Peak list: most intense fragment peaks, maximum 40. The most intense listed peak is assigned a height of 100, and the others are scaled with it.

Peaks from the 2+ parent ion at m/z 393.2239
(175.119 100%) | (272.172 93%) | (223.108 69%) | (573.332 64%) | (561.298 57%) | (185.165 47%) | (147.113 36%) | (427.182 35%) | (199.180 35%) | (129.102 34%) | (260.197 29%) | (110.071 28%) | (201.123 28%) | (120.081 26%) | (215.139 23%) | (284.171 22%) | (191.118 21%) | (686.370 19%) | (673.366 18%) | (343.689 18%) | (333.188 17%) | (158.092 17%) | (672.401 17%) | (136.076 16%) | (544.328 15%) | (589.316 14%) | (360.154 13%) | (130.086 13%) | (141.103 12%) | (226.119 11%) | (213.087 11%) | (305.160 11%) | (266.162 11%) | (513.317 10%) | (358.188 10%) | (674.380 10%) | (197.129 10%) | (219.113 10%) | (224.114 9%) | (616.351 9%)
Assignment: VPDVDIK
ID confidence: 0.90
PTMs: none
Elemental formula: C35H60N8O12
Theoretical neutral mass: 784.4331 Da
Mass error: +0.2 ppm
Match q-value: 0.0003
Order not shown by the fragments: D3-D5
Fragment annotation: 129.102 y1-H2O; 130.086 y1-NH3; 147.113 y1; 197.129 b2; 260.197 y2; 343.689 y6^2; 589.316 y5; 686.370 y6

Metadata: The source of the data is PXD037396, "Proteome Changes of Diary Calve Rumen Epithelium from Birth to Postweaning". Organism: Bos taurus. The digest was prepared with trypsin. The measurements used Q Exactive HF as the mass spectrometer and HCD for fragmentation.